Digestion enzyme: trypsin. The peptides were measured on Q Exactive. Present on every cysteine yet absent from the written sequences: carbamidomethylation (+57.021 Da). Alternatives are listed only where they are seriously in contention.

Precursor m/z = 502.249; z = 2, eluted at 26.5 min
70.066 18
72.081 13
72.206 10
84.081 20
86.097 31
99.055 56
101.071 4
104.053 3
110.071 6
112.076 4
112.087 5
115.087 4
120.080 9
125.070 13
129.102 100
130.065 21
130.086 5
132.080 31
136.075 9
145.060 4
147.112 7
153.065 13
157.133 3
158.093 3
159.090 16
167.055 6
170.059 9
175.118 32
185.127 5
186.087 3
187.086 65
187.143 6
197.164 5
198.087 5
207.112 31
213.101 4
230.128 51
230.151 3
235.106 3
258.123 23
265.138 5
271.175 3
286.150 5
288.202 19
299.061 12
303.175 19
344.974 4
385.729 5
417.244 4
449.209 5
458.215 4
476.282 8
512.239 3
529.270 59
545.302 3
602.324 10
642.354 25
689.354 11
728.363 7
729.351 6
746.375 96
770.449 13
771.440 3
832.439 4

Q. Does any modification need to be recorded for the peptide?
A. No, none to report.

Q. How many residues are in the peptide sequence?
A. 9 residues in total.

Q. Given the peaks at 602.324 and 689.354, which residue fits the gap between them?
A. A gap of 87.030 fits serine (S), residue mass 87.032.

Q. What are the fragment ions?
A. 175.118 [y1] | 288.202 [y2] | 417.244 [y3] | 545.302 [y4] | 602.324 [y5] | 689.354 [y6] | 746.375 [y7] | 258.123 [b2] | 158.093 [y1-NH3] | 271.175 [y2-NH3] | 728.363 [y7-H2O] | 729.351 [y7-NH3] | 458.215 [y8-NH3++] | 230.128 [a2] | 86.097 [immonium L/I] | 101.071 [immonium Q] | 112.087 [immonium R-NH3] | 159.090 [immonium W]

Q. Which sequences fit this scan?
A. AWGSGQEIR [99%]
Apparently also in the isolation window: SFKLPEQR, 2+, precursor 502.78. Ions: 235.106 [b2] | 303.175 [y2] | 476.282 [b4] | 529.270 [y4] | 642.354 [y5] | 770.449 [y6]